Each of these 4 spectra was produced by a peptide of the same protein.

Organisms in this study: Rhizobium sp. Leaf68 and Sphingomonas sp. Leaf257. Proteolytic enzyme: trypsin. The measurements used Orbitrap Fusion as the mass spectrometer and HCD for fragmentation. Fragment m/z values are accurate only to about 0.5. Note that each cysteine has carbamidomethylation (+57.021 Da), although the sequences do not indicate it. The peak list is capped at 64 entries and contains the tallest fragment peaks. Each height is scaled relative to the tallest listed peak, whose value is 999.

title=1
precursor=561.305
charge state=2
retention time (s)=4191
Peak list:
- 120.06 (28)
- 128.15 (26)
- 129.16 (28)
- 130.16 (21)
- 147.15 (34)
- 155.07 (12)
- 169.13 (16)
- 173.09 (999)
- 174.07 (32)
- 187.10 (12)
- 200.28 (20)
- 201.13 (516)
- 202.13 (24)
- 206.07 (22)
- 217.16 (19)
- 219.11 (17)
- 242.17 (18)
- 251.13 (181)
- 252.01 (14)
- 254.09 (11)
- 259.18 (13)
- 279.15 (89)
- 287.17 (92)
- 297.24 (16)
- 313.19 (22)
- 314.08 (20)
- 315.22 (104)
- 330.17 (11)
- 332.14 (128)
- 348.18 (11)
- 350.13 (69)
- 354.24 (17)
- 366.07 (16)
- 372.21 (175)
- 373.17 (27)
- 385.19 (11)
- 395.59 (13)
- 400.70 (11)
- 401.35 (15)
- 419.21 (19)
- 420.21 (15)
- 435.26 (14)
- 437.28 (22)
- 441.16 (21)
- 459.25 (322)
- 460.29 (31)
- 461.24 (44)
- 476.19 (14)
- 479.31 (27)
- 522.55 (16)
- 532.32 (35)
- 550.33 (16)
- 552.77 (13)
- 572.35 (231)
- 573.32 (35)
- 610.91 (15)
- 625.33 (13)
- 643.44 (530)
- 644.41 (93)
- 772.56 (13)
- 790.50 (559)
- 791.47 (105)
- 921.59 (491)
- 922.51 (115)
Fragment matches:
- 173.09: a2
- 790.50: y8
- 643.44: y7
- 201.13: b2
- 921.59: y9
- 459.25: y5
- 572.35: y6
- 372.21: y4
- 332.14: b3
- 922.51: y9 13C
- 791.47: y8 13C
- 315.22: y3
- 644.41: y7 13C
- 461.24: b4-H2O
- 532.32: b5-H2O
- 573.32: y6 13C
- 147.15: y1
- 460.29: y5 13C
- 129.16: y1-H2O
- 120.06: imm F
- 479.31: b4
- 373.17: y4 13C
- 313.19: y7-H2O++
- 441.16: y5-H2O
- 200.28: y2-H2O
Leading candidate: SIMFAISGPAK - firm

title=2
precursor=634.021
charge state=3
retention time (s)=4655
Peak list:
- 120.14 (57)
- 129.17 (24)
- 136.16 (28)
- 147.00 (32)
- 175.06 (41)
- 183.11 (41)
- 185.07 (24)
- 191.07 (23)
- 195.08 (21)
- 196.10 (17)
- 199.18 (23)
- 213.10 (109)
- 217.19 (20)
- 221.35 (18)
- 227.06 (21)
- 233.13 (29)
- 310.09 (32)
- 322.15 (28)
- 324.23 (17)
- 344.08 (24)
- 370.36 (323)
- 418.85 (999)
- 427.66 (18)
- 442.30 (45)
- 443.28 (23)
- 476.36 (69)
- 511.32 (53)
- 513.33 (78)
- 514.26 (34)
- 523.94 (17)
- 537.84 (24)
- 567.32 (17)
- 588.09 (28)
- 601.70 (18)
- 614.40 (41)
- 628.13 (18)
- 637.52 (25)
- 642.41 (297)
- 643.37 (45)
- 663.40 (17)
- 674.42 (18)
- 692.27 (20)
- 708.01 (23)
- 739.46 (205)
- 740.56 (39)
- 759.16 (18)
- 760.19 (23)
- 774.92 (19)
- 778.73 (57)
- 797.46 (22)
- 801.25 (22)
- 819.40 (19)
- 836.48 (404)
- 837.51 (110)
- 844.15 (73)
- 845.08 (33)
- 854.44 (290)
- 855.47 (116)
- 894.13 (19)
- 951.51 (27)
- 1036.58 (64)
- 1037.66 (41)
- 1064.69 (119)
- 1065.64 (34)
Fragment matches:
- 418.85: y8++
- 836.48: y8
- 370.36: b7++ or y7++
- 642.41: y6 or b6
- 854.44: b8
- 739.46: y7 or b7
- 1064.69: b10
- 855.47: b8 13C
- 837.51: y8 13C
- 513.33: y5
- 476.36: b9++
- 511.32: b5
- 442.30: y4
- 614.40: a6
- 175.06: y1
- 514.26: y5 13C
- 1065.64: b10 13C
- 951.51: b9
- 129.17: a1
Leading candidate: RALGLMPDPLPPEAPVAR - firm

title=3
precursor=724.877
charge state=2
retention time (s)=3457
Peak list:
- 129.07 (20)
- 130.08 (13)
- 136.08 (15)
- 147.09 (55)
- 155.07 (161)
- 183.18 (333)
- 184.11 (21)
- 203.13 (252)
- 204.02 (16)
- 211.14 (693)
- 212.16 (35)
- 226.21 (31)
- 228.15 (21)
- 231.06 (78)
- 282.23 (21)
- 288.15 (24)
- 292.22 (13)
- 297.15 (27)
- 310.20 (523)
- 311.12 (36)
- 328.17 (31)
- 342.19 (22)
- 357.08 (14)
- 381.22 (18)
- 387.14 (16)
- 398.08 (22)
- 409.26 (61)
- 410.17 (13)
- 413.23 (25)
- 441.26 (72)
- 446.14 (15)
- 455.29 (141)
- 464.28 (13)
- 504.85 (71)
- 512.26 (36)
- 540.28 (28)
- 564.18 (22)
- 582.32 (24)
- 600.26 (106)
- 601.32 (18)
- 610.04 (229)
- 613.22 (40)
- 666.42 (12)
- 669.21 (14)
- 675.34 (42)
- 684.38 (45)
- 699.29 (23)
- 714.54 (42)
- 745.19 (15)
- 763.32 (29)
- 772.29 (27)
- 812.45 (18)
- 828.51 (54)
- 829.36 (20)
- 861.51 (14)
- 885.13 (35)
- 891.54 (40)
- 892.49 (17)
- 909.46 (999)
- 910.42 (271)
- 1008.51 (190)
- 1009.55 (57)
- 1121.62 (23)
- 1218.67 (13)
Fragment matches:
- 909.46: y8
- 310.20: y2
- 910.42: y8 13C
- 203.13: a2
- 610.04: y11++
- 1008.51: y9
- 455.29: y8++
- 231.06: b2
- 441.26: b4
- 504.85: y9++
- 1009.55: y9 13C
- 147.09: y1
- 684.38: y6
- 675.34: y12++
- 613.22: y5
- 891.54: y8-H2O
- 512.26: y4
- 328.17: b3
- 540.28: b5
- 413.23: a4
- 129.07: y1-H2O
- 136.08: imm Y
- 292.22: y2-H2O
Leading candidate: VMPIVPQATSDYK - firm

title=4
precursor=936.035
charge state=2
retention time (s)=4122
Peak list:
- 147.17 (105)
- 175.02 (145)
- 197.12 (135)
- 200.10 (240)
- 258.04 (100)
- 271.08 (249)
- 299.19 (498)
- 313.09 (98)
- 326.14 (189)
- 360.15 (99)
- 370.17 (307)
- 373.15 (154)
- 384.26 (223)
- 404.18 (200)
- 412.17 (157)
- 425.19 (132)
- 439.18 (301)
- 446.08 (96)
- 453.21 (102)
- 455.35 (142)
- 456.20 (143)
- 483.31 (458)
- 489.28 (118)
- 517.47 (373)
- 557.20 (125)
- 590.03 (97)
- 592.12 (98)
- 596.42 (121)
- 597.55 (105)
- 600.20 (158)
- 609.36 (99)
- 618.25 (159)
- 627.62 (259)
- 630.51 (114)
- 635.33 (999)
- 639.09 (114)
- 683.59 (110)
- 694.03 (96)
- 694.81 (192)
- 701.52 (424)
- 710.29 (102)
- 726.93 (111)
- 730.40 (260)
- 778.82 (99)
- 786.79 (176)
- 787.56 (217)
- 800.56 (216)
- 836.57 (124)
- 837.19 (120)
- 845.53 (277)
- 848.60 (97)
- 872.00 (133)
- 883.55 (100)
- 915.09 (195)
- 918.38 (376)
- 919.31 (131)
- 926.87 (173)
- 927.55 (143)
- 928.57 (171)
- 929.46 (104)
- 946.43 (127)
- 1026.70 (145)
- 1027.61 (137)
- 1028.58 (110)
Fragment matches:
- 635.33: y5
- 299.19: b4
- 483.31: b6
- 439.18: y3
- 845.53: y7
- 730.40: y6-H2O or y14++
- 200.10: b3
- 384.26: a5
- 928.57: y8-H2O
- 412.17: b5
- 1026.70: b12
- 455.35: a6
- 872.00: y17++
- 946.43: y8
- 836.57: y16++
- 596.42: b7
- 147.17: y1
Leading candidate: GAAVIALSGGKTPIPVYEK - firm

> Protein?
6-phosphogluconolactonase (pgl, A0ABU5LP17, Sphingomonas sanguinis).

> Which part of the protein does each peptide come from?
GAAVIALSGGKTPIPVYEK (36-54), VMPIVPQATSDYK (98-110), RALGLMPDPLPPEAPVAR (160-177), SIMFAISGPAK (190-200).

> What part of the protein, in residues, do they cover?
61 of 236 residues; coverage 26%.